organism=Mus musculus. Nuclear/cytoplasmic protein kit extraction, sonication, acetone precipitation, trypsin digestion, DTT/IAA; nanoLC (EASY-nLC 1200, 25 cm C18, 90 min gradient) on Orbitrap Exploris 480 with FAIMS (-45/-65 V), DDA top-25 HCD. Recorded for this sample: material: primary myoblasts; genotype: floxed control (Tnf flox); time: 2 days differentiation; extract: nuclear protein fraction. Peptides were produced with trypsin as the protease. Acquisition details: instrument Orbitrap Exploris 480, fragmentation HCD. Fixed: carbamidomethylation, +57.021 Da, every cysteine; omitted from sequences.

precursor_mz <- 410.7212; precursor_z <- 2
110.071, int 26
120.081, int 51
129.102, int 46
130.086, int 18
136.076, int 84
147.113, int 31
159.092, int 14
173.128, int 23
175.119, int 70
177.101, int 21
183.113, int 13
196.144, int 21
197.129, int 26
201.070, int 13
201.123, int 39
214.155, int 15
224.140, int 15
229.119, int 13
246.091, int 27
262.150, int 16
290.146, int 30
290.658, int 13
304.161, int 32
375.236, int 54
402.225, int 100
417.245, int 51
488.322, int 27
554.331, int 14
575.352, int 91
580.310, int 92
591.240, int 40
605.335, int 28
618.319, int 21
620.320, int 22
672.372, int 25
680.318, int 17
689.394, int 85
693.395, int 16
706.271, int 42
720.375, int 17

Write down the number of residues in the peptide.
7 residues in total.

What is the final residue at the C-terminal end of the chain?
Arginine, symbol R.

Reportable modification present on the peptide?
No.

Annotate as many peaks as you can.
175.119 y1, 262.150 y2, 375.236 y3, 488.322 y4, 575.352 y5, 689.394 y6, 246.091 b2, 672.372 y6-NH3

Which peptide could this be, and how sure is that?
MNSLLSR
ID confidence: high

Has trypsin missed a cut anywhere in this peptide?
None.